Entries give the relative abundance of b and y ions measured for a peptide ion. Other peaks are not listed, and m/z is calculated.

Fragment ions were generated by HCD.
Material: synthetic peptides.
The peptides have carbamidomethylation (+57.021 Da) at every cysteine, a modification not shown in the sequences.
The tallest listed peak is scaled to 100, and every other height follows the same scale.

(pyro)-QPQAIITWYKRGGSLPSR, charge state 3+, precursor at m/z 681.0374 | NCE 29
	175.12; 2.0 (y_1)
	209.09; 4.0 (b_2)
	337.15; 50.0 (b_3)
	408.19; 39.0 (b_4)
	415.24; 4.0 (y_8++)
	479.28; 4.0 (y_9++)
	521.27; 13.0 (b_5)
	560.81; 9.0 (y_10++)
	634.36; 2.0 (b_6)
	653.85; 13.0 (y_11++)
	673.36; 2.0 (y_7)
	704.38; 51.0 (y_12++)
	735.40; 1.0 (b_7)
	760.92; 100.0 (y_13++)
	817.46; 32.0 (y_14++)
	852.98; 17.0 (y_15++)
	917.01; 6.0 (y_16++)

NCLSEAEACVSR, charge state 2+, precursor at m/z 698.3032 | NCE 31
	175.12; 5.0 (y_1)
	262.15; 6.0 (y_2)
	275.08; 59.0 (b_2)
	361.22; 2.0 (y_3)
	388.16; 22.0 (b_3)
	475.20; 3.0 (b_4)
	521.25; 10.0 (y_4)
	592.29; 20.0 (y_5)
	721.33; 19.0 (y_6)
	792.37; 34.0 (y_7)
	921.41; 27.0 (y_8)
	1008.44; 100.0 (y_9)
	1121.53; 45.0 (y_10)

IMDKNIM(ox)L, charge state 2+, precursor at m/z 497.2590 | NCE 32
	132.10; 18.0 (y_1)
	245.13; 23.0 (b_2)
	279.14; 37.0 (y_2)
	360.16; 4.0 (b_3)
	392.22; 13.0 (y_3)
	431.71; 3.0 (b_7++)
	440.72; 2.0 (y_7++)
	488.25; 8.0 (b_4)
	506.26; 9.0 (y_4)
	602.30; 58.0 (b_5)
	634.36; 17.0 (y_5)
	715.38; 33.0 (b_6)
	749.39; 100.0 (y_6)
	862.42; 11.0 (b_7)
	880.43; 90.0 (y_7)

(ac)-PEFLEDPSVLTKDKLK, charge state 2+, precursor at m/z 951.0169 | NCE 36
	147.11; 4.0 (y_1)
	260.20; 4.0 (y_2)
	269.11; 100.0 (b_2)
	388.29; 4.0 (y_3)
	416.18; 54.0 (b_3)
	503.32; 6.0 (y_4)
	529.27; 9.0 (b_4)
	564.85; 6.0 (y_10++)
	622.37; 1.0 (y_11++)
	631.41; 7.0 (y_5)
	658.31; 1.0 (b_5)
	732.46; 9.0 (y_6)
	816.96; 2.0 (y_14++)
	845.55; 9.0 (y_7)
	944.61; 3.0 (y_8)
	1031.65; 3.0 (y_9)
	1128.70; 37.0 (y_10)
	1243.73; 7.0 (y_11)
	1372.77; 6.0 (y_12)
	1485.85; 3.0 (y_13)

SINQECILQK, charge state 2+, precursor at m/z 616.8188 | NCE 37
	147.11; 57.0 (y_1)
	201.12; 68.0 (b_2)
	275.17; 62.0 (y_2)
	315.17; 17.0 (b_3)
	388.26; 100.0 (y_3)
	443.22; 6.0 (b_4)
	501.34; 36.0 (y_4)
	572.27; 2.0 (b_5)
	661.37; 72.0 (y_5)
	790.41; 55.0 (y_6)
	918.47; 17.0 (y_7)
	1032.51; 42.0 (y_8)

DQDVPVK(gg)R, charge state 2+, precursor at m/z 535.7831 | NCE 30
	175.12; 7.0 (y_1)
	244.09; 20.0 (b_2)
	307.19; 4.0 (y_4++)
	359.12; 47.0 (b_3)
	417.26; 6.0 (y_2)
	458.19; 9.0 (b_4)
	613.38; 100.0 (y_4)
	712.45; 14.0 (y_5)
	827.47; 28.0 (y_6)